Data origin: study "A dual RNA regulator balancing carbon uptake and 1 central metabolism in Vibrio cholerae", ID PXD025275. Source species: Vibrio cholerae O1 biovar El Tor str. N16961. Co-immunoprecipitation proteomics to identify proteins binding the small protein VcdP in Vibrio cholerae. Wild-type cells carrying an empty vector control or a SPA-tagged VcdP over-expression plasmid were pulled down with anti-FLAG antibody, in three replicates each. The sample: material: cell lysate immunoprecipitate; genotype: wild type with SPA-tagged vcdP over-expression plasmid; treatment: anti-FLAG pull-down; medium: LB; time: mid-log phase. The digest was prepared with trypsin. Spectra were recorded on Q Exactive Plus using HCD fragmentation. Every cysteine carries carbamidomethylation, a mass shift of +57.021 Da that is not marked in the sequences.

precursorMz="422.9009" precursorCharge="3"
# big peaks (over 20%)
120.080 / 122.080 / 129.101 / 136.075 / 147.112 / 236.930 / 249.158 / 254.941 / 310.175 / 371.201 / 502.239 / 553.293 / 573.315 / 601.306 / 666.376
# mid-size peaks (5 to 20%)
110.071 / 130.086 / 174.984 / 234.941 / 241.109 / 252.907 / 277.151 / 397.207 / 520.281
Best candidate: RVDMVIGVSYK
Certainty: 0.99
Modified residues: none; Formula: C56H95N15O16S; Monoisotopic mass: 1265.6802 Da; Bonds covered: 7 of 10; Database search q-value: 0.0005; Source protein: Small-conductance mechanosensitive channel (VC_0480, Q9KUN5); Protein's organism: Vibrio cholerae; Order not shown by the fragments: R1-D3, G7-V8
Ions assigned:
b2-NH3²⁺	120.080
y1-H2O	129.101
y1-NH3	130.086
imm. Y	136.075
y1	147.112
y5²⁺	277.151
y2	310.175
b3	371.201
y3	397.207
b4	502.239
y5	553.293
a5	573.315
b5	601.306
y6	666.376